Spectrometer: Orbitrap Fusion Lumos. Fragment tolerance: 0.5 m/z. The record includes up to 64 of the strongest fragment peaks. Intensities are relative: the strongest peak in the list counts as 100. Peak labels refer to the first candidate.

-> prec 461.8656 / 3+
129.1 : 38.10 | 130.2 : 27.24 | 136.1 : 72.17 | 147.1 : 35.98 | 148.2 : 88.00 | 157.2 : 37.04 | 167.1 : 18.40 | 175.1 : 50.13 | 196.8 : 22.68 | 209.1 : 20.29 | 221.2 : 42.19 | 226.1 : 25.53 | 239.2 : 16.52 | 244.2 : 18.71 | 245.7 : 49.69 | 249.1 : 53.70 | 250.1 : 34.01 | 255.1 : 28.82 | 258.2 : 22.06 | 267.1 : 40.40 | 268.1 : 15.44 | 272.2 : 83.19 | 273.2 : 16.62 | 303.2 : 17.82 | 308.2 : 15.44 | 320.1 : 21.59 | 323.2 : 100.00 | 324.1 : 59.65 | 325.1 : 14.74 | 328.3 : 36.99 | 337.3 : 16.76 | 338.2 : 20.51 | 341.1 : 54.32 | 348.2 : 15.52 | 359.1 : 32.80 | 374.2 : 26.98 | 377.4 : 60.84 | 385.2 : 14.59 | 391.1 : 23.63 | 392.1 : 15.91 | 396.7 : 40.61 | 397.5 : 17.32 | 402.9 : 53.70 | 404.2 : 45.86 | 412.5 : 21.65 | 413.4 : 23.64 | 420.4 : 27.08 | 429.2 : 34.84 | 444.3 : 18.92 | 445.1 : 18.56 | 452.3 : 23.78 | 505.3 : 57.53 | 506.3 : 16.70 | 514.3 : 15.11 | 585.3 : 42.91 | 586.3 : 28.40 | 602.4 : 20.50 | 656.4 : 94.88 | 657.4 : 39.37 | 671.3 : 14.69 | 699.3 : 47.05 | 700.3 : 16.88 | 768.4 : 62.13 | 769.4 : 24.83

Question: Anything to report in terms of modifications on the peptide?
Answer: Yes, modified as follows: phosphorylation on S2 and phosphorylation on S6.

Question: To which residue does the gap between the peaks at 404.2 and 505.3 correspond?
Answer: A residue mass of 101.0, that of threonine (T), matches the observed gap of 101.1.

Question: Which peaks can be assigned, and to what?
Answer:
y1: 175.1
y2: 303.2
y3: 404.2
y4: 505.3
y5: 602.4
y6²⁺: 385.2
b5²⁺: 308.2
y1-H2O: 157.2
y6-H3PO4: 671.3
b2-H3PO4: 226.1
b3-H3PO4: 323.2
a1: 129.1
precursor-H3PO4³⁺: 429.2
y4 iso1: 506.3

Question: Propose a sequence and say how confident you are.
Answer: RS[+79.9663]PPPS[+79.9663]PTTQR
How sure: 98%